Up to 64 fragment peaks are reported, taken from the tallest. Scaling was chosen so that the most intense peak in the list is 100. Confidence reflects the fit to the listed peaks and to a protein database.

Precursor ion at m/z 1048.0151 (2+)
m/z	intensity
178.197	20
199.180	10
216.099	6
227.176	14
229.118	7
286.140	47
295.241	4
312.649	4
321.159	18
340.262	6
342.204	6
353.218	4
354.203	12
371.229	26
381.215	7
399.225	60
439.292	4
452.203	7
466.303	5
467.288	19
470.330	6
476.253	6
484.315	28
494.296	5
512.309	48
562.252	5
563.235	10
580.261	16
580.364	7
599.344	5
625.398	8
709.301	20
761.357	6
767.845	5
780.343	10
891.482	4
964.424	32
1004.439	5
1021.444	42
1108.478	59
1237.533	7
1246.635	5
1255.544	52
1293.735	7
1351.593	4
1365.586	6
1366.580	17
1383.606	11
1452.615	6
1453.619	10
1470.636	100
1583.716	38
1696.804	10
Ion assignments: 321.159 y2; 452.203 y3; 580.261 y4; 709.301 y5; 780.343 y6; 964.424 y8; 1021.444 y9; 1108.478 y10; 1255.544 y11; 1383.606 y12; 1470.636 y13; 1583.716 y14; 1696.804 y15; 286.140 b3; 399.225 b4; 512.309 b5; 625.398 b6; 562.252 y4-H2O; 563.235 y4-NH3; 1237.533 y11-H2O; 1365.586 y12-H2O; 1366.580 y12-NH3; 1452.615 y13-H2O; 1453.619 y13-NH3; 381.215 b4-H2O; 494.296 b5-H2O; 371.229 a4; 484.315 a5; 199.180 internal LL-CO; 216.099 internal SQ; 227.176 internal LL; 229.118 internal DL; 340.262 internal LLI; 342.204 internal DLL; 476.253 internal ISQF
Top candidate: LGDLLISQFSGPSAEQMC[+71.0371]K
Confidence: more likely than not, 75%

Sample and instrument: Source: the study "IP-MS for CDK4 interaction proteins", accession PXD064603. The specimen is from Homo sapiens. Sample details: strain: HEK-293T; material: cells; genotype: Flag-CDK4 overexpression; treatment: anti-Flag immunoprecipitation; time: 48 h after transfection; extract: Flag M2-agarose pull-down, SDS-PAGE. Proteolysis: trypsin. Instrument: Orbitrap Fusion Lumos (fragmentation by HCD).